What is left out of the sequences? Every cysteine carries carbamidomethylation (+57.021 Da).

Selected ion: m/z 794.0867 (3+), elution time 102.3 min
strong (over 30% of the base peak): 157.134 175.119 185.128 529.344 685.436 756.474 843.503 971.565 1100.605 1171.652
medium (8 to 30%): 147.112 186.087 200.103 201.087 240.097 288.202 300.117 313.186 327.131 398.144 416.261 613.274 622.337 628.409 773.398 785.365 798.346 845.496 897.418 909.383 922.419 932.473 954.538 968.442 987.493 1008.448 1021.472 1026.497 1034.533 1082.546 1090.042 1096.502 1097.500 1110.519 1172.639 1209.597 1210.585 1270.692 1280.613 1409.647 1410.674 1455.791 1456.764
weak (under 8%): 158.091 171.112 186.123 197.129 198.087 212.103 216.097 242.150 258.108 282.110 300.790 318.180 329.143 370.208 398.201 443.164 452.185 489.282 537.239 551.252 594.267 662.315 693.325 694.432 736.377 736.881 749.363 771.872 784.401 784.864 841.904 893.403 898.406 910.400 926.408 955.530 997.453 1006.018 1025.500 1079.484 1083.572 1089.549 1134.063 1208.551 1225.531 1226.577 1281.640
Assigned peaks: 175.119 y1 +R | 288.202 y2 +L | 416.261 y3 +Q | 529.344 y4 +L | 628.409 y5 +V | 685.436 y6 +G | 756.474 y7 +A | 843.503 y8 +S | 971.565 y9 +Q | 1100.605 y10 +E | 1171.652 y11 +A | 1270.692 y12 +V | 1455.791 y14 +GQ | 932.473 y18++ | 1006.018 y19++ +F | 1034.533 y20++ +G | 1134.063 y22++ +AQ | 185.128 b2 +LA | 313.186 b3 +Q | 370.208 b4 +G | 1110.519 b11 | 1209.597 b12 +V | 1280.613 b13 +A | 158.091 y1-NH3 | 954.538 y9-NH3 | 1083.572 y10-NH3 | 1089.549 y21-H2O++ | 1090.042 y21-NH3++ | 157.134 a2 | 171.112 internal VA | 186.087 internal QG | 198.087 internal QS-H2O | 200.103 internal AQ | 201.087 internal AE | 216.097 internal QS | 240.097 internal EQ-H2O | 242.150 internal LQ | 258.108 internal EQ | 329.143 internal AEQ
Proposed sequence: LAQGFGVDHGQVAEQSAGVLQLR (near certain)
PTMs: none
Precursor error: +3.7 ppm
Matched intensity: 62%
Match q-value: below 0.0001
Source protein: Malonyl-CoA decarboxylase, mitochondrial (Mlycd, Q920F5)
Location: 90-112
Measured neutral mass: 2379.238 Da

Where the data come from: The sample was prepared from Rattus norvegicus. The study asks how long-term dietary disulfiram changes the liver proteome in relation to its anti-obesity effects. Male Sprague-Dawley rats were fed standard diet alone or supplemented with a low or high dose of disulfiram for 12 weeks (8 per group). Livers were analysed by label-free proteomics. Sample conditions: strain: Sprague-Dawley; material: liver; treatment: disulfiram; dose: 100 mg/kg body weight; medium: standard diet; time: 12 weeks. Protease for the digest: trypsin. The measurements used Q Exactive as the mass spectrometer and HCD for fragmentation.